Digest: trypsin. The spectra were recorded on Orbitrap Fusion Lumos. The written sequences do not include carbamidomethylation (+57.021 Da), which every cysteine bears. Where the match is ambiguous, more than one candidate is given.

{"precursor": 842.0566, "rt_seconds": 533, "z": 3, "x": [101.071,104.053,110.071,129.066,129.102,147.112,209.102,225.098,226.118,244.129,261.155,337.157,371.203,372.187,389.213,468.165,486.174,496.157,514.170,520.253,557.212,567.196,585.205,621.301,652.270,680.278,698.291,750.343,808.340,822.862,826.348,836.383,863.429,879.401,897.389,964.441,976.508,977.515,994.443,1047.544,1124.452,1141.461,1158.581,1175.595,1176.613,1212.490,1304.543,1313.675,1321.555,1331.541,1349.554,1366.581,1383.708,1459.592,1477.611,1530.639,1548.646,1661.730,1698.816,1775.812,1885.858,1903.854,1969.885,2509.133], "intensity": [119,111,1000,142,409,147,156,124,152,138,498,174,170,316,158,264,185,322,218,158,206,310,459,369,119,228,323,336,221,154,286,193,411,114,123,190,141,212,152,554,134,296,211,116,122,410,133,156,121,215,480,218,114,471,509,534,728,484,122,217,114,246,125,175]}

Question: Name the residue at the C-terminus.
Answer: Lysine, symbol K.

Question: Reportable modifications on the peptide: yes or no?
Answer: No, none.

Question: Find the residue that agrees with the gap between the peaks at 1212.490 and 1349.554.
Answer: Gap of 137.064 observed, consistent with residue mass 137.059 for histidine (H).

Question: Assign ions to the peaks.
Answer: 147.11 = y1 +K, 261.16 = y2 +N, 389.21 = y3 +Q, 520.25 = y4 +M, 621.30 = y5 +T, 750.34 = y6 +E, 863.43 = y7 +L, 976.51 = y8 +L, 1047.54 = y9 +A, 1175.60 = y10 +Q, 1383.71 = y12 +AH, 1698.82 = y15 +AED, 514.17 = b4, 585.21 = b5 +A, 698.29 = b6 +L, 826.35 = b7 +Q, 897.39 = b8 +A, 1141.46 = b10 +ED, 1212.49 = b11 +A, 1349.55 = b12 +H, 1477.61 = b13 +Q, 1548.65 = b14 +A, 1661.73 = b15 +L, 1903.85 = b17 +LE, 129.10 = y1-H2O, 244.13 = y2-NH3, 371.20 = y3-H2O, 372.19 = y3-NH3, 1158.58 = y10-NH3, 496.16 = b4-H2O, 567.20 = b5-H2O, 680.28 = b6-H2O, 808.34 = b7-H2O, 1331.54 = b12-H2O, 1459.59 = b13-H2O, 1530.64 = b14-H2O, 822.86 = b15-NH3++, 879.40 = b16-NH3++, 1885.86 = b17-H2O, 994.44 = b18-NH3++, 486.17 = a4, 557.21 = a5, 1321.56 = a12, 836.38 = precursor-NH3+++, 209.10 = internal HA, 225.10 = internal SH, 101.07 = imm. Q, 104.05 = imm. M, 110.07 = imm. H

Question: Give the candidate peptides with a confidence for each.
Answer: ECSHALQAEDAHQALLETMQNK - very strong